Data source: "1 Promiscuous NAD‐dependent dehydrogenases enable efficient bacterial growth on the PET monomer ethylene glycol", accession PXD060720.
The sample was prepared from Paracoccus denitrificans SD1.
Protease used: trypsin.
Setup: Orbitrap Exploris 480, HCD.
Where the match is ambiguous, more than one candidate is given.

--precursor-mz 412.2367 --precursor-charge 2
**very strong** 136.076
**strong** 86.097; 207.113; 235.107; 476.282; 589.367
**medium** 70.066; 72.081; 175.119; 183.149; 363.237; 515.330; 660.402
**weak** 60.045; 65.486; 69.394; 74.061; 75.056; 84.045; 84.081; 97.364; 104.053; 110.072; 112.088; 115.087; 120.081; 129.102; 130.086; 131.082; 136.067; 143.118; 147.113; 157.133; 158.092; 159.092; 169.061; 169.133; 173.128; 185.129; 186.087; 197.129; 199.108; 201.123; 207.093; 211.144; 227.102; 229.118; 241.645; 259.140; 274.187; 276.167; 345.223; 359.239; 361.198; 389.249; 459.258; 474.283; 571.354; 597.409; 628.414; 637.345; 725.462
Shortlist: {"YALSLTR": 0.99}
Precursor error: -1.3 ppm
Backbone bonds with an ion: 6 of 6
Organism: Paracoccus denitrificans
Precursor neutral mass: 822.459 Da
Order taken from the database: none
Annotated peaks: 60.045 is Imm-S; 74.061 is Imm-T; 86.097 is Imm-L/I; 112.088 is Imm-R-NH3; 136.076 is Imm-Y; 157.133 is AL-CO internal; 158.092 is y1-NH3; 173.128 is LS-CO internal; 175.119 is y1; 185.129 is AL internal; 201.123 is LS internal; 207.113 is a2; 235.107 is b2; 259.140 is y2-NH3; 276.167 is y2; 389.249 is y3; 459.258 is y4-NH3; 476.282 is y4; 571.354 is y5-H2O; 589.367 is y5; 660.402 is y6